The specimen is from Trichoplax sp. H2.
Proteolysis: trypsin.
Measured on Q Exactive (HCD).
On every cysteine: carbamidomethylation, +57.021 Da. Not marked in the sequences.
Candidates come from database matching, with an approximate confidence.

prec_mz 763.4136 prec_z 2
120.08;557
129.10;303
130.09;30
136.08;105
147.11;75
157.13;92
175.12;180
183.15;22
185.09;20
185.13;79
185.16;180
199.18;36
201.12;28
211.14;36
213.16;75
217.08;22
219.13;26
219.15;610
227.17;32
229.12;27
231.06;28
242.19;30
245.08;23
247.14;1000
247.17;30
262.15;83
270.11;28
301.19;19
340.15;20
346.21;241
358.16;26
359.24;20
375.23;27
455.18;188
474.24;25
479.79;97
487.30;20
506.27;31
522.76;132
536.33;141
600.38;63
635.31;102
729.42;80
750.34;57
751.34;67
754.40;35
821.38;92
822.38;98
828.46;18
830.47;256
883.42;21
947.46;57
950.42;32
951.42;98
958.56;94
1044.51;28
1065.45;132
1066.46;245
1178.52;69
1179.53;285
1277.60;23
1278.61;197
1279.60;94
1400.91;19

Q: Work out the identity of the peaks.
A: y1 +R (175.12); y3 +AL (359.24); y4 +Q (487.30); y5 +L (600.38); y6 +E (729.42); y7 +T (830.47); y8 +K (958.56); y8²⁺ (479.79); y9²⁺ +L (536.33); b3 +[Gln->pyro-Glu]-QLD (340.15); b4 +D (455.18); parent-H2O²⁺ (754.40)

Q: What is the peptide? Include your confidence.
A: [Gln->pyro-Glu]-QLDDLKTELQALR
Est. probability: 99%
Not ruled out: n/a

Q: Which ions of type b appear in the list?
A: b3 and b4.

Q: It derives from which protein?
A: Large ribosomal subunit protein uL29 (TRIADDRAFT_35487, B3RP19, Trichoplax adhaerens), residues 21 to 33.

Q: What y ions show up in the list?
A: y1, y3, y4, y5, y6, y7, y8 and y9.